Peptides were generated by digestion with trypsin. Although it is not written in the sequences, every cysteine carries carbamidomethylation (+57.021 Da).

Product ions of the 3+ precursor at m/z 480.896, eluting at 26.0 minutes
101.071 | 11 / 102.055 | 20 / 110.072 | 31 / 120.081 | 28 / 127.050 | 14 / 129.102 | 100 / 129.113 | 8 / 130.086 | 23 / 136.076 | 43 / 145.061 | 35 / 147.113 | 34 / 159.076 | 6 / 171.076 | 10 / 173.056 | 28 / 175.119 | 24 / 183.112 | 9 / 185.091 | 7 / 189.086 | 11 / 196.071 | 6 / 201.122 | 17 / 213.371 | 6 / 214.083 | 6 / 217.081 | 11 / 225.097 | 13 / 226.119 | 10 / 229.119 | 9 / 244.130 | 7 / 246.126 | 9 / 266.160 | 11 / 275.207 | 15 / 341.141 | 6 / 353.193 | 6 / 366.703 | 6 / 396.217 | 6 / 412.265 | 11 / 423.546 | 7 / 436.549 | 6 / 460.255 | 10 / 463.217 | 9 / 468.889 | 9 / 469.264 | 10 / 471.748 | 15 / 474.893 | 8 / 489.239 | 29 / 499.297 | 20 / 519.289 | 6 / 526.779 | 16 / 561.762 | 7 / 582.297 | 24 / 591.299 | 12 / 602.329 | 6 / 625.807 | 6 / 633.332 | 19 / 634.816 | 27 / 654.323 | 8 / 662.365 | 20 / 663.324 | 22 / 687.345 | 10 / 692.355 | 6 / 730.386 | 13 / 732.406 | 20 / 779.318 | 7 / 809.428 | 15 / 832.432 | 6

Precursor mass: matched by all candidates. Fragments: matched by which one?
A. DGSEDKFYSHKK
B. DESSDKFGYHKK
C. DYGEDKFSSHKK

Option A: DGSEDKFYSHKK. b and y ions matched: 13 for A, 4 for B and 5 for C.

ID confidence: 0.99
Assignments:
  147.113 y1 +K
  275.207 y2 +K
  412.265 y3 +H
  499.297 y4 +S
  662.365 y5 +Y
  809.428 y6 +F
  469.264 y7++ +K
  526.779 y8++ +D
  591.299 y9++ +E
  634.816 y10++ +S
  423.546 y10+++
  663.324 y11++ +G
  173.056 b2 +DG
  779.318 b7
  129.102 y1-H2O
  130.086 y1-NH3
  460.255 y7-H2O++
  582.297 y9-H2O++
  625.807 y10-H2O++
  654.323 y11-H2O++
  145.061 a2
  474.893 prec-H2O+++
  189.086 internal SE-CO
  217.081 internal SE
  225.097 internal SH
  244.130 internal DK
  266.160 internal HK
  353.193 internal SHK
  102.055 imm E
  110.072 imm H
  120.081 imm F
  136.076 imm Y